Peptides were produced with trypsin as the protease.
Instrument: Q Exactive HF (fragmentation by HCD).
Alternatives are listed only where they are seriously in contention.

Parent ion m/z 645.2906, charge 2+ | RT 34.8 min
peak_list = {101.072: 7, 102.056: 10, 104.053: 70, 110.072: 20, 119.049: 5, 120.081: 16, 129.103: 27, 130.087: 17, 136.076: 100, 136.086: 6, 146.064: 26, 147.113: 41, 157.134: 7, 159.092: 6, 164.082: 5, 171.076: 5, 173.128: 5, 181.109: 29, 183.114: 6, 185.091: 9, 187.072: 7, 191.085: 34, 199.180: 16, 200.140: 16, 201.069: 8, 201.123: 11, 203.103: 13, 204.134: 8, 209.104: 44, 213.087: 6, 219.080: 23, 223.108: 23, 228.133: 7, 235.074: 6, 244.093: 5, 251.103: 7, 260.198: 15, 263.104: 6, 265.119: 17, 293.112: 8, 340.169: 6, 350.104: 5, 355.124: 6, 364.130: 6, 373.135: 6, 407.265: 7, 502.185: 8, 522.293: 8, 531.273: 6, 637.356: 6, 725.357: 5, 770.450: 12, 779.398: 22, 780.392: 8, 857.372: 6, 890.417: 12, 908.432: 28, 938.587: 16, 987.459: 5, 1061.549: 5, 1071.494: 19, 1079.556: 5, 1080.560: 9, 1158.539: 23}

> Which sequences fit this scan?
- MSYEEQDFIK, probability 99%

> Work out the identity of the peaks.
  136.076 Y immonium
  104.053 M immonium
  147.113 y1+
  191.085 a2+
  908.432 y7+
  129.103 y1-H2O+
  223.108 SY-CO internal
  1158.539 y9+
  219.080 b2+
  779.398 y6+
  1071.494 y8+
  130.087 y1-NH3+
  265.119 YE-CO internal
  120.081 F immonium
  260.198 y2+
  890.417 y7-H2O+
  102.056 E immonium
  522.293 y4+
  293.112 YE internal
  201.069 b2-H2O+
  251.103 SY internal
  101.072 Q immonium
  407.265 y3+
  263.104 DF internal
  364.130 b3-H2O+
  373.135 EQD internal
  355.124 EQD-H2O internal
  244.093 QD internal

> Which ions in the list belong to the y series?
y1, y2, y3, y4, y6, y7, y8 and y9.